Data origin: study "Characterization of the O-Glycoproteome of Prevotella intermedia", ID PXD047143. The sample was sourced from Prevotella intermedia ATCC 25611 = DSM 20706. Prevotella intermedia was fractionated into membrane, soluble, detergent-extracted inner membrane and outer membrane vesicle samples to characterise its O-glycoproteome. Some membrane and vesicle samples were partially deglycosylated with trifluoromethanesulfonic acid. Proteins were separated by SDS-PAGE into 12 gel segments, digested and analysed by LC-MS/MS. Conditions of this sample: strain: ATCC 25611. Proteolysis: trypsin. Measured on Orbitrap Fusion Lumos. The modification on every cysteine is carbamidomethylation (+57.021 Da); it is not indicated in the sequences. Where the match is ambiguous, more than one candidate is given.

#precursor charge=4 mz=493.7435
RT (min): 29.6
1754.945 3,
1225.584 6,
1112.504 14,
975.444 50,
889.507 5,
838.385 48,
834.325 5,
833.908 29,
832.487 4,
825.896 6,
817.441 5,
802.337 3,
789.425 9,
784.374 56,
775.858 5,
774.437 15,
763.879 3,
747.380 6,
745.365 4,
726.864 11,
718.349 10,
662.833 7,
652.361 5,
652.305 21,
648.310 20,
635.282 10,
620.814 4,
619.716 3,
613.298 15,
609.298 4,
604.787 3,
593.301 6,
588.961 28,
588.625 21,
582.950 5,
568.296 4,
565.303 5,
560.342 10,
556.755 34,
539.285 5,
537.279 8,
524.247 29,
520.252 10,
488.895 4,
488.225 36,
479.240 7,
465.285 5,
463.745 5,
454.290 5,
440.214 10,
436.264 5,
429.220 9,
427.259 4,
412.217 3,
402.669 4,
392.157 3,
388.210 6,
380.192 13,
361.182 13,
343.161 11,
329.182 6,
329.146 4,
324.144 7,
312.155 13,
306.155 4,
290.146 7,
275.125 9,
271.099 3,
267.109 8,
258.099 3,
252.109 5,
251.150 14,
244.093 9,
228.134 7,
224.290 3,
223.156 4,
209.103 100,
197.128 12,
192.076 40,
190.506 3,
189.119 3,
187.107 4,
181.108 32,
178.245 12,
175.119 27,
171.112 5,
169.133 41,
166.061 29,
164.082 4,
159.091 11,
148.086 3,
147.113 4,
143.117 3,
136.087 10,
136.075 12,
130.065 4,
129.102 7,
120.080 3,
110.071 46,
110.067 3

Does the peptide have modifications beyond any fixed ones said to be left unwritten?
No modifications to list.

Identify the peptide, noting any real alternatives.
- AHPVDQVIHHWQYADR (0.99)

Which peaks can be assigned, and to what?
175.119 y1+ | 290.146 y2+ | 361.182 y3+ | 524.247 y4+ | 652.305 y5+ | 838.385 y6+ | 975.444 y7+ | 488.225 y7++ | 1112.504 y8+ | 556.755 y8++ | 1225.584 y9+ | 613.298 y9++ | 662.833 y10++ | 726.864 y11++ | 784.374 y12++ | 833.908 y13++ | 588.625 y14+++ | 209.103 b2+ | 306.155 b3+ | 520.252 b5+ | 648.310 b6+ | 747.380 b7+ | 635.282 y5-NH3+ | 604.787 y9-NH3++ | 718.349 y11-NH3++ | 775.858 y12-NH3++ | 181.108 a2+ | 169.133 int PV-CO | 197.128 int PV | 223.156 int IH-CO | 228.134 int QV | 244.093 int DQ | 251.150 int IH | 275.125 int HH | 312.155 int PVD | 324.144 int HW | 343.161 int VDQ | 388.210 int IHH | 440.214 int PVDQ | 539.285 int PVDQV | 110.071 Imm-H | 136.075 Imm-Y | 159.091 Imm-W | 588.961 y14+++ isotope